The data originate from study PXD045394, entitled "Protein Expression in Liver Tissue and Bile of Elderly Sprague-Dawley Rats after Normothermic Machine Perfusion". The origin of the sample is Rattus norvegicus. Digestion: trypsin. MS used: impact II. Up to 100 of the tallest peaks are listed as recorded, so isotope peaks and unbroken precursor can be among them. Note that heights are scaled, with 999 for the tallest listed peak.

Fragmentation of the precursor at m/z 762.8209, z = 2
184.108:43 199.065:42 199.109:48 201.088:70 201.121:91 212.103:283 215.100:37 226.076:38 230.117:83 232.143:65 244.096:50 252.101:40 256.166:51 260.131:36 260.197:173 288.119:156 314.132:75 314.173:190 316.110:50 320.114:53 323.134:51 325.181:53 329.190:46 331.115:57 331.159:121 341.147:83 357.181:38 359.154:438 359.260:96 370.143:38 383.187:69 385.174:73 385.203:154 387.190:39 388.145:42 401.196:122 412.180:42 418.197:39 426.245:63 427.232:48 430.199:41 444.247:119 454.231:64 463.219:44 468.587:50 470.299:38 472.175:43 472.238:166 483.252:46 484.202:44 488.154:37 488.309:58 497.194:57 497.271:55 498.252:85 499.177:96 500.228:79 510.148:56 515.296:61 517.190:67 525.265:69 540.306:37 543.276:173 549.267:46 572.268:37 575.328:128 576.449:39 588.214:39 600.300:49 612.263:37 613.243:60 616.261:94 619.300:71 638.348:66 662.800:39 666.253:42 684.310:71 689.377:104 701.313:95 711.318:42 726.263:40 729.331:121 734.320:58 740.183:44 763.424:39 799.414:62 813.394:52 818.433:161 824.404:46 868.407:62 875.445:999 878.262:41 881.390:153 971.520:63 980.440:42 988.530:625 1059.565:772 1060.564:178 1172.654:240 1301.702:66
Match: EDNEGVFN[+0.9840]GSWGGR, 35% / something else, 65%
Precursor neutral mass: 1523.627 Da
Fragment annotation: 232.143 = y2, 359.154 = y7-NH3 2+, 488.154 = b4, 619.300 = y6, 734.320 = y7, 881.390 = y8, 980.440 = y9